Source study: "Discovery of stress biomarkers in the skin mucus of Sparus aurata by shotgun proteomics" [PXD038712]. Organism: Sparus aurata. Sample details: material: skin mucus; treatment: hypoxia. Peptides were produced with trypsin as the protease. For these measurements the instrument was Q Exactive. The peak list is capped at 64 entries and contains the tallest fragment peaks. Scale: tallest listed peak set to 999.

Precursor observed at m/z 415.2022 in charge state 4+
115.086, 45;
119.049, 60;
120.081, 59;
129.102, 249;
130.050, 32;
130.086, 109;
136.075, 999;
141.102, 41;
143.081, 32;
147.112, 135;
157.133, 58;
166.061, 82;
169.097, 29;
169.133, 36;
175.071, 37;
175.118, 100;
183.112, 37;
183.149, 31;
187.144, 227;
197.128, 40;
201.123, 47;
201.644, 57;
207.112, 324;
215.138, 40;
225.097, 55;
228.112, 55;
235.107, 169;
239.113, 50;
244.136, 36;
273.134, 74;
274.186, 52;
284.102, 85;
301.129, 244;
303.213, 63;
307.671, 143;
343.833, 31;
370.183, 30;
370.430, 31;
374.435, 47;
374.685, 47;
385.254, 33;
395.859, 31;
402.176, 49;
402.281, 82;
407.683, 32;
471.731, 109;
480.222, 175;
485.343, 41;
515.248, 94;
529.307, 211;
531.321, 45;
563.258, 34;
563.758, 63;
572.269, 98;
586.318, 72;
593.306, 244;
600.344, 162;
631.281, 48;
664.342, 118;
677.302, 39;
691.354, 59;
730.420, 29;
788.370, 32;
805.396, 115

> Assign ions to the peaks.
147.112: y1+ +K, 303.213: y2+ +R, 402.281: y3+ +V, 201.644: y3++, 531.321: y4+ +E, 691.354: y5+ +C(+57.02), 805.396: y6+ +N, 471.731: y7++ +H, 515.248: y8++ +S, 343.833: y8+++, 572.269: y9++ +N, 374.435: y12++++ +HTI, 301.129: b2+ +YH, 402.176: b3+ +T, 129.102: y1-H2O+, 130.086: y1-NH3+, 385.254: y3-NH3+, 788.370: y6-NH3+, 563.258: y9-H2O++, 563.758: y9-NH3++, 273.134: a2+, 187.144: TI-CO internal, 197.128: TI-H2O internal, 215.138: TI internal, 225.097: SH internal, 239.113: HT internal, 136.075: imm(Y), 374.685: y12++++ M+1

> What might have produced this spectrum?
YHTINSHNC(+57.02)EVRK (confidence 99%)